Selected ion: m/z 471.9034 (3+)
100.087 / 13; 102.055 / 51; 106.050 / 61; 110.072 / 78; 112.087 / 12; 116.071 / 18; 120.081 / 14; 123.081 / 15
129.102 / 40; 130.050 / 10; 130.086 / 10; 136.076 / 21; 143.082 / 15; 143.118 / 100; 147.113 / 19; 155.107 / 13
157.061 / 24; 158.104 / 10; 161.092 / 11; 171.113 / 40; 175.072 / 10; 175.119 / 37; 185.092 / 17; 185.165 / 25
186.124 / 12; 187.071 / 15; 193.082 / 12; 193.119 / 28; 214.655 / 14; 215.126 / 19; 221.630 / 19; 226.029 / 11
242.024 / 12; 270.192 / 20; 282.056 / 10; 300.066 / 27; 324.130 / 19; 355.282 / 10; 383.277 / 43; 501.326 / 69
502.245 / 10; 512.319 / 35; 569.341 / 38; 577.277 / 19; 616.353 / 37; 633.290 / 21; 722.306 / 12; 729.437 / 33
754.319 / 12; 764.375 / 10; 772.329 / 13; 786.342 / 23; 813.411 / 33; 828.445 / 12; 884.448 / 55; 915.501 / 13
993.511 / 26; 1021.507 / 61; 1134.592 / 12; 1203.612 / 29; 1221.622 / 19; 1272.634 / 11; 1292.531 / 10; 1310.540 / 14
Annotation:
y1 +S 106.050
y2 +S 193.082
b2 +RL 270.192
b3 +L 383.277
b4 +E 512.319
b5 +G 569.341
b7 +ED 813.411
b8 +A 884.448
b9 +H 1021.507
b10 +L 1134.592
b11 +S 1221.622
y2-H2O 175.072
b11-H2O 1203.612
a3 355.282
a9 993.511
int. DAH 324.130
imm E 102.055
imm H 110.072
imm R-NH3 112.087
Peptide: RLLEGEDAHLSSS
Match probability: 99%
Other candidates: n/a
Formula: C58H96N18O23
Theoretical neutral mass: 1412.6896 Da
Mass error: -0.8 ppm
Backbone bonds with an ion: 10 of 12
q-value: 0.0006
Protein match: Keratin, type I cytoskeletal 14 (KRT14, P02533)
Residues: 417-429
Termini: one end was not made by the enzyme

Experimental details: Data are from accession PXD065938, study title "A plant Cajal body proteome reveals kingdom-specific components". The sample originates from Nicotiana benthamiana. The sample: material: leaf; extract: streptavidin-enriched biotinylated proteins; treatment: biotin labelling; method: Q Exactive HF, top7; pooled peak list. The protease here was trypsin. Fragment m/z values are singly charged equivalents where a charge could be assigned, and as recorded otherwise.